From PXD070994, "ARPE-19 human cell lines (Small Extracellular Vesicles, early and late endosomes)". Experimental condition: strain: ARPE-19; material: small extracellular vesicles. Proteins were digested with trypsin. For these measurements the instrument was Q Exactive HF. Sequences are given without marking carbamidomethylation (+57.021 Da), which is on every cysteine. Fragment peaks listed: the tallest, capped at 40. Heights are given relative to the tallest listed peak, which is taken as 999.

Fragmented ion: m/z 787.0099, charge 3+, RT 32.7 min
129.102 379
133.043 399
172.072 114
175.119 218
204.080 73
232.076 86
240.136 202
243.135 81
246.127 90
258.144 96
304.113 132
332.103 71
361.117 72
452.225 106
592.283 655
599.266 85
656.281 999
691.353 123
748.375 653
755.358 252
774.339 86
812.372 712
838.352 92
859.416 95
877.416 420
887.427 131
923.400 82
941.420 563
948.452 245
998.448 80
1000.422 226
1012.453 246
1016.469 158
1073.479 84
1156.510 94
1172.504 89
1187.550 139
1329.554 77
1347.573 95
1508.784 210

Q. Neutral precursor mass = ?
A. 2358.008 Da, where the mass equals 3 times (m/z − 1.00728).

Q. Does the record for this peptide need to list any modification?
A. Yes. Reportable: oxidation on M17.

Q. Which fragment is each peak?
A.
| m/z | ion |
|---|---|
| 175.119 | y(1) +R |
| 452.225 | y(3) +NY |
| 599.266 | y(4) +M(ox) |
| 656.281 | y(5) +G |
| 755.358 | y(6) +V |
| 812.372 | y(7) +G |
| 941.420 | y(8) +E |
| 1012.453 | y(9) +A |
| 1172.504 | y(10) +C |
| 258.144 | b(2) +EK |
| 774.339 | b(6) |
| 887.427 | b(7) +L |
| 1016.469 | b(8) +E |
| 1073.479 | b(9) +G |
| 1187.550 | b(10) +N |
| 1347.573 | b(11) +C |
| 592.283 | y(5)-CH4SO |
| 691.353 | y(6)-CH4SO |
| 748.375 | y(7)-CH4SO |
| 877.416 | y(8)-CH4SO |
| 923.400 | y(8)-H2O |
| 948.452 | y(9)-CH4SO |
| 240.136 | b(2)-H2O |
| 998.448 | b(8)-H2O |
| 1329.554 | b(11)-H2O |
| 172.072 | internal-GN |
| 204.080 | internal-CA-CO |
| 232.076 | internal-CA |
| 243.135 | internal-LE |
| 332.103 | internal-GNC |
| 361.117 | internal-CAE |
| 133.043 | imm. C(cam) |

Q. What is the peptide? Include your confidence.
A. EKLNECLEGNCAEGVGM(ox)NYR (prob. 99%)